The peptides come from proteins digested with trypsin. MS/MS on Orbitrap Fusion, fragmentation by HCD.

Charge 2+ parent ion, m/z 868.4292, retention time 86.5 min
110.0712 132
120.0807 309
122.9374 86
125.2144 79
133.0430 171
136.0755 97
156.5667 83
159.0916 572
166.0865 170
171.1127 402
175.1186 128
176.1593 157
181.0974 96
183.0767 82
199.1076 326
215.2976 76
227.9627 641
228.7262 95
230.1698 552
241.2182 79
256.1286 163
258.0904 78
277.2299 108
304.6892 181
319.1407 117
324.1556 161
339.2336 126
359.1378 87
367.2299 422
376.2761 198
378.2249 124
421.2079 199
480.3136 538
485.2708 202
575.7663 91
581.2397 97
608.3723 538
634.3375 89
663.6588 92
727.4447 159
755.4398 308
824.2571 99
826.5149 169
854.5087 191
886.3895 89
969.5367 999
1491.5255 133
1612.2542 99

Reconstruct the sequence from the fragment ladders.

The precursor, m/z 868.4292 with charge state 2+, has neutral mass 1734.844 Da.

y series read C-terminus first; origin at water plus a proton (19.018):
y1 166.0865: +147.0687 = F
y3 324.1556: +158.0691 = perhaps A + S, or G + T (order unknown)
y4 421.2079: +97.0523 = P
y5 581.2397: +160.0318 = C(+57.02)
Final y -> MH+: 1154.61 = an unassigned stretch

b series, read from the N-terminus, starting from a proton (1.007):
b1 367.2299: +366.2226 = H with the terminal +229.16
b2 480.3136: +113.0837 = L/I
b3 608.3723: +128.0587 = Q
b4 755.4398: +147.0675 = F
b5 854.5087: +99.0689 = V
b6 969.5367: +115.0280 = D

Between the cleavages of b 969.5367 and y 581.2397, by the precursor mass: 186.08 = W

Putting the steps together: [+229.1629]-HLQFVDWC[+57.0215]P<gap 158.0691>F. This is not a full sequence. Each L may be isoleucine.

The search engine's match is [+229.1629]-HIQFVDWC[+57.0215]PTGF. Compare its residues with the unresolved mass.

The gap of 158.0691 is TG, calculated 158.069.
Calculated mass 1734.839 Da; observed 1734.844 Da.

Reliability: confident, 99%
Assignments:
110.07	imm(H)
120.08	imm(F)
133.04	imm(C(cam))
159.09	imm(W)
166.09	y_1
171.11	int(PT-CO)
181.10	int(PT-H2O)
199.11	int(PT)
230.17	intact tag
256.13	int(PTG)
258.09	int(C[+57.0215]P)
324.16	y_3
339.23	a_1
359.14	int(C[+57.0215]PT)
367.23	b_1
421.21	y_4
480.31	b_2
485.27	b_6++
581.24	y_5
608.37	b_3
727.44	a_4
755.44	b_4
826.51	a_5
854.51	b_5
969.54	b_6